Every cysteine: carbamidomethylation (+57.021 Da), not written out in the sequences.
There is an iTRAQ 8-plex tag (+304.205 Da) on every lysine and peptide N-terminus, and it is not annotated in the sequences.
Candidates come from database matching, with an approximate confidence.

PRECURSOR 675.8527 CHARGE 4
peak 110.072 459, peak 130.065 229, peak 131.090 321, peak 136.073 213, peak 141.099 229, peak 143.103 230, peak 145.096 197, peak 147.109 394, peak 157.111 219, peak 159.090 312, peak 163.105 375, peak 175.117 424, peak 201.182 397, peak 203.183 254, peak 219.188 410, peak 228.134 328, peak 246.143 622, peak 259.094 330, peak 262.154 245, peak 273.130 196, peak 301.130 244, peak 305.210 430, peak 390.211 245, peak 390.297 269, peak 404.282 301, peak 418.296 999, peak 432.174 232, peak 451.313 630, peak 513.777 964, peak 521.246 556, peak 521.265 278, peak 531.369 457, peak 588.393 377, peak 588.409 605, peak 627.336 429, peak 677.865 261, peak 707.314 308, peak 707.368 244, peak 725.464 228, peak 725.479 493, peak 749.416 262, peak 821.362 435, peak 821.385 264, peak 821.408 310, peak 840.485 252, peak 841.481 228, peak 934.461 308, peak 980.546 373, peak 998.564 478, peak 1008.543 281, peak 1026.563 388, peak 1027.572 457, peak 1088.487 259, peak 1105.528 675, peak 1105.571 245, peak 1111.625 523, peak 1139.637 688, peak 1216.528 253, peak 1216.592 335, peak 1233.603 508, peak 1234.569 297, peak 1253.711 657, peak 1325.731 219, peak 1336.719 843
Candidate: LLGHN[+0.9840]GEINTIQGNLNWMQSR - confident, 98%
Molecular formula: C109[13C]7H186N35[15N]O36S; Monoisotopic mass: 2699.3756 Da; Backbone bonds with an ion: 16 of 20; Observed mass: 2699.382 Da; Order not shown by the fragments: L2-G3, G6-E7, G13-N14, N16-W17
Annotated peaks: imm. H at 110.072; imm. W at 159.090; y1 at 175.117; int. IN at 228.134; y2 at 262.154; int. NW at 301.130; tag ion at 305.210; y3 at 390.211; a1 at 390.297; b1 at 418.296; b7++ at 513.777; y4 at 521.246; b3 at 588.409; b9++ at 627.336; b10++ at 677.865; b4 at 725.464; y6 at 821.362; b5 at 840.485; b5 iso1 at 841.481; y7 at 934.461; a7 at 998.564; b7-H2O at 1008.543; b7 at 1026.563; b7 iso1 at 1027.572; y9-NH3 at 1088.487; y9 at 1105.528; b8 at 1139.637; y10-NH3 at 1216.528; y10 at 1233.603; b10-H2O at 1336.719

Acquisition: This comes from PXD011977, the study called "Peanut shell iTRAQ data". The sample was obtained from Arachis hypogaea. Sample conditions: run type: fraction series; material: shell; extract: high-pH reversed-phase peptide fraction; itraq channels: mixed treatment conditions. Proteins were proteolysed with trypsin. Instrument for these spectra: TripleTOF 5600.